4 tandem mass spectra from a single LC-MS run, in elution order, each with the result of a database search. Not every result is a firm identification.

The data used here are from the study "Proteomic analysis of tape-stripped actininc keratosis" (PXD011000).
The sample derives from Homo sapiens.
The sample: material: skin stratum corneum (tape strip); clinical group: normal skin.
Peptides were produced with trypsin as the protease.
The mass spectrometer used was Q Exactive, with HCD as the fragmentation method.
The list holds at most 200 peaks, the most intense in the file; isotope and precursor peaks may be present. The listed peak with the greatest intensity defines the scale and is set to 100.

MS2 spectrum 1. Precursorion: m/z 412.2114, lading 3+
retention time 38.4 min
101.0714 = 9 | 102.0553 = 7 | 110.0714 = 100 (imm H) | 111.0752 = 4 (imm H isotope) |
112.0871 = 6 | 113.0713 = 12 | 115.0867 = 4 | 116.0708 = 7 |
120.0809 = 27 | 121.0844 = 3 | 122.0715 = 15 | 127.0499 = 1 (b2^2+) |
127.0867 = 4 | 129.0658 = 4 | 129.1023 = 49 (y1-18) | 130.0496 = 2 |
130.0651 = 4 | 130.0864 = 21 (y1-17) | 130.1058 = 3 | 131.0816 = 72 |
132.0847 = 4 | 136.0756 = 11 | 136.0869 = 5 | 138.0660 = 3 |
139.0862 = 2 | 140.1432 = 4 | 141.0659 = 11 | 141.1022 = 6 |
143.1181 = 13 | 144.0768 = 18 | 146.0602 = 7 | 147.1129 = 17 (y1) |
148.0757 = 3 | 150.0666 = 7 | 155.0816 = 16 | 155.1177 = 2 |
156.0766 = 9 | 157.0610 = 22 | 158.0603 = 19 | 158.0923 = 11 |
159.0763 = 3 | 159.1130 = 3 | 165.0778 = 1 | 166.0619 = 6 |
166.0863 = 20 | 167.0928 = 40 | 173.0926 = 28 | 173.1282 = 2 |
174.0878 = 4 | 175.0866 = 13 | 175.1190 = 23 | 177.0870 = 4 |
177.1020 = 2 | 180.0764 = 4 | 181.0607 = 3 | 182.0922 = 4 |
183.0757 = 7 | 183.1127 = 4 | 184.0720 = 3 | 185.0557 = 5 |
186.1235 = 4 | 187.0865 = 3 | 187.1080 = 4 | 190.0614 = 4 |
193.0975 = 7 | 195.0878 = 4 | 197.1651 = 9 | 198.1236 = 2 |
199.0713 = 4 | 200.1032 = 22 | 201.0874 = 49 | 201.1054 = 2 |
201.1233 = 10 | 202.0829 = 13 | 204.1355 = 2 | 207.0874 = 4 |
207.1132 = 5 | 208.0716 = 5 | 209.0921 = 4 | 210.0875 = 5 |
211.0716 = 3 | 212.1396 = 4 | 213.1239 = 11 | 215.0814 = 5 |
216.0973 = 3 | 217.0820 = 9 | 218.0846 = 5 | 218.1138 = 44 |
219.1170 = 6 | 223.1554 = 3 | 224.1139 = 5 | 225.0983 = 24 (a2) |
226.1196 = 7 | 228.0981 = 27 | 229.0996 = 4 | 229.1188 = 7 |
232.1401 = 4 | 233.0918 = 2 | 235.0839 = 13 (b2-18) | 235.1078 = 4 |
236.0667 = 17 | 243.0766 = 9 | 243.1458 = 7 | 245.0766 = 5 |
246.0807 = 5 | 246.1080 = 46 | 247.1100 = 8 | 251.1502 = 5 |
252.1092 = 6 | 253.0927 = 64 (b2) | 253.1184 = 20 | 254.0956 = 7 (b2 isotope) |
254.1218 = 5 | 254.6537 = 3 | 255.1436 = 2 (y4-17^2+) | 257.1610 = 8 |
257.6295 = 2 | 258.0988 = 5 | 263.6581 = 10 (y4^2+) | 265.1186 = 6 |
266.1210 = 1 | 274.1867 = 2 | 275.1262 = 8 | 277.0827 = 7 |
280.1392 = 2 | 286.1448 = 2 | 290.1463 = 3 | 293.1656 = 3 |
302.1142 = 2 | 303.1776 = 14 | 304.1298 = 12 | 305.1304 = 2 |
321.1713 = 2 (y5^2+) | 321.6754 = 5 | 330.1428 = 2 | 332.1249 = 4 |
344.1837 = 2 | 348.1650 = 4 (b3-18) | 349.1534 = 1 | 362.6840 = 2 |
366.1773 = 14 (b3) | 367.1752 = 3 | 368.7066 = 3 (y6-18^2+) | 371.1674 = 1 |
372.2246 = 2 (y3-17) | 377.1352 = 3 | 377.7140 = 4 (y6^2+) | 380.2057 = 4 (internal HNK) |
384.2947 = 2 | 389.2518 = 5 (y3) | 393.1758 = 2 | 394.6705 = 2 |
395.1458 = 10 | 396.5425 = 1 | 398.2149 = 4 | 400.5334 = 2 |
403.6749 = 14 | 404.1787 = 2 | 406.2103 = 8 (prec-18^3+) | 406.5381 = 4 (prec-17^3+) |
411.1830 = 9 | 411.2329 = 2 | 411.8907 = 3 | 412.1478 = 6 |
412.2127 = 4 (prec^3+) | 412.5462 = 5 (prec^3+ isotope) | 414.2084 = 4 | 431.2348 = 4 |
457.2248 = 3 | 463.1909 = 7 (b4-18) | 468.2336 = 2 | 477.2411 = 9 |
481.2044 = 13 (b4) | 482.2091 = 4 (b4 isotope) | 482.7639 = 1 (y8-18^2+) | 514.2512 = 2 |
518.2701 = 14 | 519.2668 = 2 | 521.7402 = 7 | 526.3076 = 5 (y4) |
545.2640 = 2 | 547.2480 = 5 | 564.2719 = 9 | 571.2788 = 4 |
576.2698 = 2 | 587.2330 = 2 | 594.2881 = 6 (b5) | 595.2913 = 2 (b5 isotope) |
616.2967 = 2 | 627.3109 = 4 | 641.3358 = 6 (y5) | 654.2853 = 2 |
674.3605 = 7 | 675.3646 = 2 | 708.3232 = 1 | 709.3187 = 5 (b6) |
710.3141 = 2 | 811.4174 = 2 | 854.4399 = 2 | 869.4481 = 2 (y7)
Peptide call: DHLDIDHNKK (prob. 0.99)

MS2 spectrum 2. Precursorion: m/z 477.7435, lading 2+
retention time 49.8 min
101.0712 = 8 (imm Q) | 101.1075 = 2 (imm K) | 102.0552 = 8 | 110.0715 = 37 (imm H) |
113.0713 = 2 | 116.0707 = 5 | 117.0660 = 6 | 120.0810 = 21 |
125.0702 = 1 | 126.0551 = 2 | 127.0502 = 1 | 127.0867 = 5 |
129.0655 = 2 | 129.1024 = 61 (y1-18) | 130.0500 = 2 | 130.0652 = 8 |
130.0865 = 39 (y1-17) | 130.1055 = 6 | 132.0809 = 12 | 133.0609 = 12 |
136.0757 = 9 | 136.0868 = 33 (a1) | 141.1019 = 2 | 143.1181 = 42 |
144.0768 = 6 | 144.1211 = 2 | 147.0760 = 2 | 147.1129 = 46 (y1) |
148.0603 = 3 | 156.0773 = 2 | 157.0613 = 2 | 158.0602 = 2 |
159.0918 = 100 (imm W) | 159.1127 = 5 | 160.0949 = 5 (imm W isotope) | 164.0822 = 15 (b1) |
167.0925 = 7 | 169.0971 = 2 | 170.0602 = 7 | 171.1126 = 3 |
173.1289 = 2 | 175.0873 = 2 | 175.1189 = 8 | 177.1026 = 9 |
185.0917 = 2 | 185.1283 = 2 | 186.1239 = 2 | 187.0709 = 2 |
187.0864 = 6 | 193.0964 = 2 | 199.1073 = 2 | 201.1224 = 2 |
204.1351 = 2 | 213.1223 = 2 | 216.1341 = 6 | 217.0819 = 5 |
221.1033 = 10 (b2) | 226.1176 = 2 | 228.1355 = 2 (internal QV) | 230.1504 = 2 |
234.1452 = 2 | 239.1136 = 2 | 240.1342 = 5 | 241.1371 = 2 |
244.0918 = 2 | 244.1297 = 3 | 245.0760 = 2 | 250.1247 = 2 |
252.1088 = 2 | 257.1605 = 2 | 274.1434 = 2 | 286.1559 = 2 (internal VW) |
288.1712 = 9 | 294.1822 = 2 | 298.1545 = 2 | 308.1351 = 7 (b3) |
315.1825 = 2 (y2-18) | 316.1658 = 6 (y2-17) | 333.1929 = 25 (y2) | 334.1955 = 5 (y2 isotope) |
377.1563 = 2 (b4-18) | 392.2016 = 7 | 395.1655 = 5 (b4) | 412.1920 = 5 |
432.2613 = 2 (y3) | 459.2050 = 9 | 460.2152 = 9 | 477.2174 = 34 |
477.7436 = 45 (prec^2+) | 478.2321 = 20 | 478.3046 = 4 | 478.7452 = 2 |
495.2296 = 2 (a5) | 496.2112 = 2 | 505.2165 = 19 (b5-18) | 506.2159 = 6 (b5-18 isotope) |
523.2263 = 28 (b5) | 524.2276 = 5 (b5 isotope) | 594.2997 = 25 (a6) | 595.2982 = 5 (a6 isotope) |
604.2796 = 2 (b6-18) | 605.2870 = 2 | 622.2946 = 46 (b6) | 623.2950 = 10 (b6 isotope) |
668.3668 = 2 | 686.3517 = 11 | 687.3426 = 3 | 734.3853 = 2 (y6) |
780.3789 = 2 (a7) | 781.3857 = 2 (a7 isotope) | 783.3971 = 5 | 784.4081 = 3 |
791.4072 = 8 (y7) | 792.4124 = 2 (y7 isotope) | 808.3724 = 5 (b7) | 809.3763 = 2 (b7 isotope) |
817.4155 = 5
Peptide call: (+26.02)-HGSSQVWK (prob. 0.90)

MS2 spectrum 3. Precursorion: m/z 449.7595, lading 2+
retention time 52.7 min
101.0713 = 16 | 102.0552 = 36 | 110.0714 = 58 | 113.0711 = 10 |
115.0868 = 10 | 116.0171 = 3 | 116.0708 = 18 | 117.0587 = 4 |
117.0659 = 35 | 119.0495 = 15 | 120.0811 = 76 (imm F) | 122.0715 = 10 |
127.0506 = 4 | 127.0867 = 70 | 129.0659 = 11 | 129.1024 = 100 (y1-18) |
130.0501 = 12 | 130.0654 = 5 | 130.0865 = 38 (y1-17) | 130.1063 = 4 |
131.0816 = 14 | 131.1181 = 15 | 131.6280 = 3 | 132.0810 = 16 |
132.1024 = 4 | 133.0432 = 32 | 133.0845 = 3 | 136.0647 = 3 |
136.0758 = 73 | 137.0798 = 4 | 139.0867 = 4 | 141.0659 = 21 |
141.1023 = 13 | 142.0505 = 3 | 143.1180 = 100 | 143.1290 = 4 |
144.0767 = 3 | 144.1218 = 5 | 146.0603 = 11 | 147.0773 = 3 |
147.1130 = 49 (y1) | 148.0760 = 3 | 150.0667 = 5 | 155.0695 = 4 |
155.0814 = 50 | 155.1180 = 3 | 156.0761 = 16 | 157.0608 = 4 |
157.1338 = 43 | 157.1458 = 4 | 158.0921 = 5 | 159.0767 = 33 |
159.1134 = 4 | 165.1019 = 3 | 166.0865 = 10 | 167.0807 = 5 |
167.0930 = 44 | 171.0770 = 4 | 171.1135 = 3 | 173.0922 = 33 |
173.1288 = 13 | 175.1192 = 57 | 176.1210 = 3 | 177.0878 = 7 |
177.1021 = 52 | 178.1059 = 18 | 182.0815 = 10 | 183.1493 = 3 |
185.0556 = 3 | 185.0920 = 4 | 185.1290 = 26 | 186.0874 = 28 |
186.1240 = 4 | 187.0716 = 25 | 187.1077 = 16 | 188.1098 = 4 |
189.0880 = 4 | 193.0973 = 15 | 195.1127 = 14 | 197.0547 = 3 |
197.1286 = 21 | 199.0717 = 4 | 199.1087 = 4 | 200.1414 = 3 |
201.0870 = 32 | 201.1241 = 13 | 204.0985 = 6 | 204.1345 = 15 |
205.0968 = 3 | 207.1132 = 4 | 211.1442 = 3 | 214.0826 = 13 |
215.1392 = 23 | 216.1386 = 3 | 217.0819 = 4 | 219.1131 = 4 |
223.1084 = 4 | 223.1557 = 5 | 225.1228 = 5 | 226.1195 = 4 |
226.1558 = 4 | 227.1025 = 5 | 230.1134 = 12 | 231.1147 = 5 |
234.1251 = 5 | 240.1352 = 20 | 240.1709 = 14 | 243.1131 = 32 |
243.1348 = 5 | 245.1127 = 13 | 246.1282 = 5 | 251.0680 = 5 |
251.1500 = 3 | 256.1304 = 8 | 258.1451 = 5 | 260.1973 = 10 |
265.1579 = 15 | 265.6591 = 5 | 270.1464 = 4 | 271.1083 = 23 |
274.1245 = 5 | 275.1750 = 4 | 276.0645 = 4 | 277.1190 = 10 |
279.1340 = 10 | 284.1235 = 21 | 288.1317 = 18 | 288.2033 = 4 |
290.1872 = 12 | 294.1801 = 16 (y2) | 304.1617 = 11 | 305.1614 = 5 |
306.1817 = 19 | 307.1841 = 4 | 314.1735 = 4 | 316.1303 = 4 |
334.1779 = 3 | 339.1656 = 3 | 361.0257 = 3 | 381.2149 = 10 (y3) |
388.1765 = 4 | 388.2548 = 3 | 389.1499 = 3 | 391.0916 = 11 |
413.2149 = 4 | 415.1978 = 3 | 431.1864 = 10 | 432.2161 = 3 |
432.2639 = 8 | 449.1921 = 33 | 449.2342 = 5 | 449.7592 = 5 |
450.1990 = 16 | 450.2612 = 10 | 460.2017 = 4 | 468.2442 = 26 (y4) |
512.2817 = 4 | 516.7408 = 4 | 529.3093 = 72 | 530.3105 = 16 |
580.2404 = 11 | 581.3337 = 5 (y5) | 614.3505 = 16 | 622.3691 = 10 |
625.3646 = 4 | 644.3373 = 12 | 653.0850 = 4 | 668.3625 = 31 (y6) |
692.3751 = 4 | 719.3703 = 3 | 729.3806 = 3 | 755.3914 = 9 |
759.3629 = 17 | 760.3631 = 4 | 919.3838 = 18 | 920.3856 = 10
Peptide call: KTSISSFK as its M+1 isotope (prob. 0.90)

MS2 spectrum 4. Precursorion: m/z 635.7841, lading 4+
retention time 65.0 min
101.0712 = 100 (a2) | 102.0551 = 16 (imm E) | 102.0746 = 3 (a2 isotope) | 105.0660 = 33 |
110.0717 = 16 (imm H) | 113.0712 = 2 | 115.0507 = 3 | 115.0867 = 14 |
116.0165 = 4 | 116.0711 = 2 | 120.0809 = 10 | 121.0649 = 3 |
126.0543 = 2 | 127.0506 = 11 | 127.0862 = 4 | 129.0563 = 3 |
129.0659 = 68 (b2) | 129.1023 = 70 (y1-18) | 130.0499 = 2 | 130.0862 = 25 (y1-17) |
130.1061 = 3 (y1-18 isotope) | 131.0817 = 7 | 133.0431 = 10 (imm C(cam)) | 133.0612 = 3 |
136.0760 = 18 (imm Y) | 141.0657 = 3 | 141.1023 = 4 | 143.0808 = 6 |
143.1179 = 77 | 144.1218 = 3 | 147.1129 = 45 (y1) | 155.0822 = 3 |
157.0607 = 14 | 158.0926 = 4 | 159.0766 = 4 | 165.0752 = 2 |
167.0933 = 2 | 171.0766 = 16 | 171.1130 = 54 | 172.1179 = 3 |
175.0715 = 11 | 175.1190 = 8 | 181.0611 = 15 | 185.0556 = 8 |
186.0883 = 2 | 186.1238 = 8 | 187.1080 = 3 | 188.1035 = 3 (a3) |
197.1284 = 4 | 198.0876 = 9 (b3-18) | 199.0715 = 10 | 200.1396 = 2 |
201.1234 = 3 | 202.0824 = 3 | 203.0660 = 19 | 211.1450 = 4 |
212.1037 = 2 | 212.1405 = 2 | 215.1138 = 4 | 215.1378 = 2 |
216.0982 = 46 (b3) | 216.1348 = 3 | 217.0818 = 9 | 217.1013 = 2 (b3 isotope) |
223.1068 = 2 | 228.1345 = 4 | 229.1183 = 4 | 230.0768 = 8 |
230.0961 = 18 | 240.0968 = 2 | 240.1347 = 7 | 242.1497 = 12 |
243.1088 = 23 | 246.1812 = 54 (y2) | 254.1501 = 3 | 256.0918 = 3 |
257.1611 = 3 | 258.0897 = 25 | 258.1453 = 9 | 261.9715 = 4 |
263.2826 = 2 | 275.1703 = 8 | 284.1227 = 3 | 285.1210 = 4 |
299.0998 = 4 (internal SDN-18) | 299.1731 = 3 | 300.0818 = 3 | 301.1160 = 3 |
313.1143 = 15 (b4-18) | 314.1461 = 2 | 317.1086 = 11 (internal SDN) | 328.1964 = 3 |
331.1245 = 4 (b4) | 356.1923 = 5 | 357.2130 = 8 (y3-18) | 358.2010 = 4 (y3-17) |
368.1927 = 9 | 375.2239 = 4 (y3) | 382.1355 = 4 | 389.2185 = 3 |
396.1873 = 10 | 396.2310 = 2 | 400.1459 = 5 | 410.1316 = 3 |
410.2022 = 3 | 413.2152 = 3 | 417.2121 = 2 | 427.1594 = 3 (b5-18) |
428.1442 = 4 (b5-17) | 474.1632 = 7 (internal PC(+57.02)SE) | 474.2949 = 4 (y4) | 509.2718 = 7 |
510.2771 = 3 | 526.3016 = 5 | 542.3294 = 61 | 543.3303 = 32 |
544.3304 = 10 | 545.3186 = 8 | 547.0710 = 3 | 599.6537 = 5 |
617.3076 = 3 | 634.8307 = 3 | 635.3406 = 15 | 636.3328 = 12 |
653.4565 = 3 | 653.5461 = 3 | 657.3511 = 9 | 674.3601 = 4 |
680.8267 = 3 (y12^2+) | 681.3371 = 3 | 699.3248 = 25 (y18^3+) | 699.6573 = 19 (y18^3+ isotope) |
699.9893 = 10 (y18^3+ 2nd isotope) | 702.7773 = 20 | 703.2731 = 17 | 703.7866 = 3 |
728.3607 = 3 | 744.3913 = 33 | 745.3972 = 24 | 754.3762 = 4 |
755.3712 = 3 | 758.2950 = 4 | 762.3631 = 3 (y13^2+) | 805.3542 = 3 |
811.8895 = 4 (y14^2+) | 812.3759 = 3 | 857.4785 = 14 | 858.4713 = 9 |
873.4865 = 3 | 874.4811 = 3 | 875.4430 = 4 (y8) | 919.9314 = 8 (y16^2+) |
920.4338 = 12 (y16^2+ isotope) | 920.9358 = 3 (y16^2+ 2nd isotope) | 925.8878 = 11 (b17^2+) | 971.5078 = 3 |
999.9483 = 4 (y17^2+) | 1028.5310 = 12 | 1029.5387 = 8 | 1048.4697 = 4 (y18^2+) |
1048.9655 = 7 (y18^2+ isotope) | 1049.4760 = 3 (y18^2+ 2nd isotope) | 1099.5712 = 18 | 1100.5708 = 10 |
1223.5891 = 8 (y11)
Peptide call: GASDNPC(+57.02)SEVYHGPH(+57.02)ANSEVEVK (prob. 0.65) or GASDNPC(+57.02)SEVYH(+57.02)GPHANSEVEVK (prob. 0.05)
The doubt is over which residue is modified.